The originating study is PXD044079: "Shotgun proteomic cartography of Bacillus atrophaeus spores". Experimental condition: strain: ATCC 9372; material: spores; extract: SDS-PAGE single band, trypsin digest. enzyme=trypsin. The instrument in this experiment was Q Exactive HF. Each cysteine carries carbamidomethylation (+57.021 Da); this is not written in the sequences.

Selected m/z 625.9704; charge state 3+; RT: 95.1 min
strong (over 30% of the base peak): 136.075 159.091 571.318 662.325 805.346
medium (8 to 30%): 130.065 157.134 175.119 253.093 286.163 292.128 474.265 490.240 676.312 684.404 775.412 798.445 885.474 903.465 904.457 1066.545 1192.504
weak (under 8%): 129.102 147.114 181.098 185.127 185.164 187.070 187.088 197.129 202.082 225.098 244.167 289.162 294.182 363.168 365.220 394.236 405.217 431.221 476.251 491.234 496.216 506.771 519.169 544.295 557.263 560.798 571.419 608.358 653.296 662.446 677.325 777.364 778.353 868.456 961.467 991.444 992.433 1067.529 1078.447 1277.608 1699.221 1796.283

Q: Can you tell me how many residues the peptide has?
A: Peptide length = 16 residues.

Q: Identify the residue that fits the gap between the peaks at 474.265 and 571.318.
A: The distance between the peaks is 97.053, which fits the residue mass of proline (P), 97.053.

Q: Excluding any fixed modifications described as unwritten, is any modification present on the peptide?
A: No.

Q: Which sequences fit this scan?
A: RAFDEGEWSNLPGLER
How sure: very high

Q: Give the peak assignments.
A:
* 571.318 = y5
* 805.346 = b7
* 159.091 = imm. W
* 1192.504 = b10
* 798.445 = y7
* 175.119 = y1
* 885.474 = y8
* 474.265 = y4
* 286.163 = y5²⁺
* 684.404 = y6
* 490.240 = b4
* 653.296 = b11²⁺
* 778.353 = b14-NH3²⁺
* 868.456 = y8-NH3
* 187.070 = int. EG
* 496.216 = b8²⁺
* 1078.447 = b9
* 202.082 = int. SN

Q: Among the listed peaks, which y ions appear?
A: y1, y4, y5, y6, y7 and y8.

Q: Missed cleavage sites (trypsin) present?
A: The count is 1, after R1.